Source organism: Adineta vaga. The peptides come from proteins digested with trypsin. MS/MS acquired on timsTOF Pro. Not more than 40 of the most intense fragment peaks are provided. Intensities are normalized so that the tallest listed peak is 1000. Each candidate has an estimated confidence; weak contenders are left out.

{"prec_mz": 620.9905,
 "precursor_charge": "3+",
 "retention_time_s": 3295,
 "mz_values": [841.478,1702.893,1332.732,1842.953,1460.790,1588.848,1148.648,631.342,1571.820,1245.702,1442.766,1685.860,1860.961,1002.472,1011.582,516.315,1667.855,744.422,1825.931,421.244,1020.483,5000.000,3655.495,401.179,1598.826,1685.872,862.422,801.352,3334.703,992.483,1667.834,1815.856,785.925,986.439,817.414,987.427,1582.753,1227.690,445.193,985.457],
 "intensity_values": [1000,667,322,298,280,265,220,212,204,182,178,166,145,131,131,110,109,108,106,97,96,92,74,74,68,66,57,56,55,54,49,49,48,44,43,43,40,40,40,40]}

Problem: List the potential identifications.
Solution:
#1 GTNQQSPHGIPIDLLDR, probability 99%

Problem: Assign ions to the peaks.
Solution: 841.478 (y7), 1702.893 (y15), 1332.732 (y12), 1460.790 (y13), 1588.848 (y14), 1148.648 (y10), 631.342 (y5), 1571.820 (b15), 1245.702 (y11), 1442.766 (y13-H2O), 1685.860 (y15-NH3), 1860.961 (parent), 1002.472 (b10-H2O), 1011.582 (y9), 516.315 (y4), 744.422 (y6), 421.244 (y7²⁺), 1020.483 (b10), 401.179 (b4), 785.925 (y14-H2O²⁺), 1227.690 (y11-H2O)